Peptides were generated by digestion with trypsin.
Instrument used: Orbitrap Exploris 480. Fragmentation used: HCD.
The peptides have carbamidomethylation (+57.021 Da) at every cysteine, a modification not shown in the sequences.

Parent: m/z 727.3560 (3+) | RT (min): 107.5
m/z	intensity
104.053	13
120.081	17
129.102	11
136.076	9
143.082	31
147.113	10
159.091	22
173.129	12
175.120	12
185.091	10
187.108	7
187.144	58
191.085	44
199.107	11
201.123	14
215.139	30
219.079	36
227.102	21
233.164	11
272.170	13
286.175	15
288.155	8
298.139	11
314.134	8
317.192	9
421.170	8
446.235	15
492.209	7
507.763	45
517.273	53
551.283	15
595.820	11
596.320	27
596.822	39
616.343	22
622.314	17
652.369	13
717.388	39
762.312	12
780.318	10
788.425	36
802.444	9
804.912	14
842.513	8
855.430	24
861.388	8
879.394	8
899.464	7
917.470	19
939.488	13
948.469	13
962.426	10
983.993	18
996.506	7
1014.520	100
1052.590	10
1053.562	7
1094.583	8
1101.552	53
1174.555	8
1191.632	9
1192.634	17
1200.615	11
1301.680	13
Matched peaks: M immonium at 104.053; int AA at 143.082; int VT-CO at 173.129; y1 at 175.120; int SP at 185.091; int VS at 187.108; a2 at 191.085; int PE-CO at 199.107; int VT at 201.123; b2 at 219.079; int PE at 227.102; int TVS at 288.155; int PEA at 298.139; int SPE at 314.134; y3 at 317.192; y4 at 446.235; y10²⁺ at 507.763; y5 at 517.273; y11²⁺ at 551.283; y6 at 616.343; y7 at 717.388; b7-H2O at 762.312; b7 at 780.318; y8 at 788.425; b8-H2O at 861.388; b8 at 879.394; y9-H2O at 899.464; y9 at 917.470; b9-H2O at 962.426; y10-H2O at 996.506; y10 at 1014.520; y11 at 1101.552; y12 at 1200.615; y13 at 1301.680
Ranking:
- SMMTTDLVTVSPEATVAEAAR [99%]
Modified residues: none
Chemical formula: C90H154N24O34S2
Error: -1.8 ppm
Cleavages seen: 14 of 20
Precursor neutral mass: 2179.046 Da
Order taken from the database: S1-M2, M3-L7